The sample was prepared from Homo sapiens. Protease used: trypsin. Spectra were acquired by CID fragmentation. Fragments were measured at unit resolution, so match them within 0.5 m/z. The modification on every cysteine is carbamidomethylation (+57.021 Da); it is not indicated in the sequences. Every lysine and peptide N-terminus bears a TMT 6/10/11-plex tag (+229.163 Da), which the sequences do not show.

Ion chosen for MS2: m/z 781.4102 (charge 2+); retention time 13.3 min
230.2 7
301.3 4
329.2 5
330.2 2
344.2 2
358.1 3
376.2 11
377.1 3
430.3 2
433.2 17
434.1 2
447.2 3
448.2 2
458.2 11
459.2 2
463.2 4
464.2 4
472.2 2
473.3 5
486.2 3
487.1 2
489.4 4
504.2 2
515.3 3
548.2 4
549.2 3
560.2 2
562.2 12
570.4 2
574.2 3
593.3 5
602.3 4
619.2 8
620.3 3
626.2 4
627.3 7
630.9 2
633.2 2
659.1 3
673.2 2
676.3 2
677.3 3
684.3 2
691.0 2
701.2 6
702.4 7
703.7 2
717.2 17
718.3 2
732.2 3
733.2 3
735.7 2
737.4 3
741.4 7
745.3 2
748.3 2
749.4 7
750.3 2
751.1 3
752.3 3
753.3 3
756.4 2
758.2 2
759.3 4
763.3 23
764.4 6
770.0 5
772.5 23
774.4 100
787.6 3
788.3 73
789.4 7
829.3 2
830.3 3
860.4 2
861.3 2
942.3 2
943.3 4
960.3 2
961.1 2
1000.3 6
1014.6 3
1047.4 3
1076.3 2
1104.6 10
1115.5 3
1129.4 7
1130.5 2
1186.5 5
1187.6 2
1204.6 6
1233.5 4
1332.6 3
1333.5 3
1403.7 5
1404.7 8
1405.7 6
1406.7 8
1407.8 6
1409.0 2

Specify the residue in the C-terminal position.
K, lysine.

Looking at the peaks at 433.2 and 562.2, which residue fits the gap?
Subtraction gives 129.0, which matches the residue mass of glutamate (E) (129.0).

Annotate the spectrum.
376.2 (y1 +K) | 433.2 (y2 +G) | 562.2 (y3 +E) | 788.3 (y5 +PE) | 1047.4 (y8 +SGD) | 1104.6 (y9 +G) | 1233.5 (y10 +E) | 329.2 (b1 +V) | 458.2 (b2 +E) | 515.3 (b3 +G) | 602.3 (b4 +S) | 774.4 (b6 +GD) | 1000.3 (b8 +PE) | 1129.4 (b9 +E) | 1186.5 (b10 +G) | 430.3 (a2) | 574.2 (a4) | 772.5 (p-H2O^2) | 377.1 (y1 iso1) | 434.1 (y2 iso1) | 459.2 (b2 iso1) | 789.4 (y5 iso1) | 1130.5 (b9 iso1) | 1187.6 (b10 iso1)

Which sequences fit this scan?
VEGSGDPEEGK
Certainty: near certain, 99%